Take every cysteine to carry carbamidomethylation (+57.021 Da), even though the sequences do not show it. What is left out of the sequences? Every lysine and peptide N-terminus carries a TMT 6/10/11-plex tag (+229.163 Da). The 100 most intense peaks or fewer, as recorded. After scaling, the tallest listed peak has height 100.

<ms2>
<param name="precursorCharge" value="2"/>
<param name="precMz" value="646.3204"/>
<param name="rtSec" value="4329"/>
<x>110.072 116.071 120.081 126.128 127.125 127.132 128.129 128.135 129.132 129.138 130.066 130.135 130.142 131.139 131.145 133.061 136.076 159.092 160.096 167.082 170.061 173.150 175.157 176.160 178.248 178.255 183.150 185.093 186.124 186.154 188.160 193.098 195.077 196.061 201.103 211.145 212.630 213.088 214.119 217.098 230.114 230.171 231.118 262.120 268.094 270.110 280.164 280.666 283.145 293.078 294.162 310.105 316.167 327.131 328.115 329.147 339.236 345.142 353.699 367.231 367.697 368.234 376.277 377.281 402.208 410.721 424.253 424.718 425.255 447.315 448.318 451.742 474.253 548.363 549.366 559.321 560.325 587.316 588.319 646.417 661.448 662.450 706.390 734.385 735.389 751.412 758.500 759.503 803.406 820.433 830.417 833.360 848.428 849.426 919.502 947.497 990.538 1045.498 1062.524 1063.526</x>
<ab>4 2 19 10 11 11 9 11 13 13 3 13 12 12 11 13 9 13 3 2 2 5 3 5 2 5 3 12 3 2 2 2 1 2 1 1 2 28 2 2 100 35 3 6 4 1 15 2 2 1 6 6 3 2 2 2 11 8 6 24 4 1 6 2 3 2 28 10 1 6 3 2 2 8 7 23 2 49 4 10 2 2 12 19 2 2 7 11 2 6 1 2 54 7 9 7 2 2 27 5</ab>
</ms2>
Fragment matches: y1 +N = 133.061, y2 +P = 230.114, y3 +D = 345.142, b1 +H = 367.231, b2 +G = 424.253, b3 +Y = 587.316, b4 +F = 734.385, b4 2+ = 367.697, b5 +N = 848.428, b5 2+ = 424.718, b6 +V = 947.497, b6 2+ = 474.253, b7 +D = 1062.524, y2-NH3 = 213.088, y3-H2O = 327.131, y3-NH3 = 328.115, b5-H2O = 830.417, b7-NH3 = 1045.498, a1 = 339.236, a3 = 559.321, a4 = 706.390, a5 = 820.433, a6 = 919.502, internal-NV-CO = 186.124, internal-NV = 214.119, internal-FN = 262.120, internal-NVD = 329.147, Imm-H = 110.072, Imm-F = 120.081, Imm-Y = 136.076, tag ion = 230.171, tag reporter = 126.128, tag reporter = 127.125, tag reporter = 127.132, tag reporter = 128.129, tag reporter = 128.135, tag reporter = 129.132, tag reporter = 129.138, tag reporter = 130.135, tag reporter = 130.142, tag reporter = 131.139, tag reporter = 131.145, y2 13C = 231.118, b1 13C = 368.234, b2 13C = 425.255, a3 13C = 560.325, b3 13C = 588.319, b4 13C = 735.389, b5 13C = 849.426, b7 13C = 1063.526
Proposed sequence: HGYFNVDPN
Probability: 99%
Elemental formula: C56[13C]4H83N14[15N]O17 | Monoisotopic mass: 1290.6196 Da | Error: +5.1 ppm | Intensity explained: 77% | Backbone bonds with an ion: 8 of 8 | Neutral mass: 1290.626 Da | Cleavage: one end was not made by the enzyme | Stretches of unproven order: none

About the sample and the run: The sample analysed here came from Desulfitobacterium hafniense DCB-2. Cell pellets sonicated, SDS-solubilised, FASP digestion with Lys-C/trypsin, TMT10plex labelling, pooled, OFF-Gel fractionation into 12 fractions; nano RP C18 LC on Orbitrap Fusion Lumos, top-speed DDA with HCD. Sample conditions: strain: DCB-2; material: cells; extract: OFF-Gel peptide fraction; fraction: 04. enzyme=trypsin. Acquisition: HCD on Orbitrap Fusion Lumos.